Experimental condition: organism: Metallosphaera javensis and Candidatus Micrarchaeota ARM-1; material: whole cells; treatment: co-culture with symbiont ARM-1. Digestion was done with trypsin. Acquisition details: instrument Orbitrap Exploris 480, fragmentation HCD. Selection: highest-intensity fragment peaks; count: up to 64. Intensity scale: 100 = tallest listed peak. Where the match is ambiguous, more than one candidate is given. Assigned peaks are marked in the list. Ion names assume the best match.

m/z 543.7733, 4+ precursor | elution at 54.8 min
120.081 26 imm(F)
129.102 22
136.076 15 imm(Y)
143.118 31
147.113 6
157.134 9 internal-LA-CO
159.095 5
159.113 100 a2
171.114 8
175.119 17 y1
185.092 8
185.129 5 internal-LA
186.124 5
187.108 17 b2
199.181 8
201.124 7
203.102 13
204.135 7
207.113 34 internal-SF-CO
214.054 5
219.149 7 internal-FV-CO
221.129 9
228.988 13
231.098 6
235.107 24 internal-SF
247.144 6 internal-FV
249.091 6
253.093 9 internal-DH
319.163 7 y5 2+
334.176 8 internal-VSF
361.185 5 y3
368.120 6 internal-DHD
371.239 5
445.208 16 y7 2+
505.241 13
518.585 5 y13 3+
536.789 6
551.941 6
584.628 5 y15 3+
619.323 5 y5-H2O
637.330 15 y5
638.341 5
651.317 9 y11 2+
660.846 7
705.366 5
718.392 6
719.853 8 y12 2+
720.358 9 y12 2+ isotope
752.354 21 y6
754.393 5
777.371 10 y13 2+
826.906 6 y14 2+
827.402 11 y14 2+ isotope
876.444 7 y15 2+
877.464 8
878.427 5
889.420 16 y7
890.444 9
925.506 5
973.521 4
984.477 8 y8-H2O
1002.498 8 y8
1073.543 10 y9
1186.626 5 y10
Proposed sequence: SVSFVVDHDLAIHDYIADR
Chance of being right: 0.99
Elemental formula: C97H146N26O31
Calculated mass: 2171.0647 Da
Mass error: -0.3 ppm
Matched intensity: 65%
Bond coverage: 14 of 18
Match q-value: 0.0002
Observed mass: 2171.064 Da
Residues the ladder does not order: S1-V2, S3-F4, Y15-I16, A17-D18